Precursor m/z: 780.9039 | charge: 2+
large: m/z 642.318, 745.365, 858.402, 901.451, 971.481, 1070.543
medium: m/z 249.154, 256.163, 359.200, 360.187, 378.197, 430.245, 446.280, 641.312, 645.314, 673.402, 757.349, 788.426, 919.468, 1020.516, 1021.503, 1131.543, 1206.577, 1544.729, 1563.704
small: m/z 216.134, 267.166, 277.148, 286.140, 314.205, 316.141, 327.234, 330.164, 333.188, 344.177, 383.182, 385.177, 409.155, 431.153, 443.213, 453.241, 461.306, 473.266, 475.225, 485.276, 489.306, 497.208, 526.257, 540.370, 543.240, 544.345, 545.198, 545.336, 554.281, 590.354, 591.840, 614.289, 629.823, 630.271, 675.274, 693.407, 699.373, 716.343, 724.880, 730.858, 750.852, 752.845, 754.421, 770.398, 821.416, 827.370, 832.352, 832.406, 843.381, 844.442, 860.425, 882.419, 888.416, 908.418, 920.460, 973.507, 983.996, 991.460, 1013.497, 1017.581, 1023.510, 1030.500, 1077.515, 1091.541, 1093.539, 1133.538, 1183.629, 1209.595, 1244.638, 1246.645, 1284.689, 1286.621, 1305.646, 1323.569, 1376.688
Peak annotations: {"b3": 256.163, "y3": 333.188, "y4": 446.280, "y5": 545.336, "y6": 673.402, "y7": 788.426, "b9": 888.416, "y8-H2O": 901.451, "y8": 919.468, "y9": 1020.516, "y10": 1091.541, "y11": 1206.577, "y12": 1305.646, "y13": 1376.688}
Best candidate: LAAVDATMN[+0.9840]QVLASR
ID confidence: very high, 99%
Chemical formula: C65H113N19O23S
Precursor mass error: -2.9 ppm
Intensity explained: 20%
Bond coverage: 11 of 14
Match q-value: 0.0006
Source protein: Protein disulfide-isomerase A6 (Pdia6, Q3TML0)
Residues whose order the peaks leave open: L1-A2, A13-R15

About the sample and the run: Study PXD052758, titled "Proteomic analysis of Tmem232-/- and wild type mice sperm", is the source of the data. The sample was prepared from Mus musculus. Sample conditions: material: sperm from caudal epididymis; time: 8 weeks old; multiplexed genotypes: Tmem232 knockout and wild type. Proteins were cut into peptides with trypsin. The instrument used was timsTOF Pro. Note that fragments of known charge are reported as if singly charged.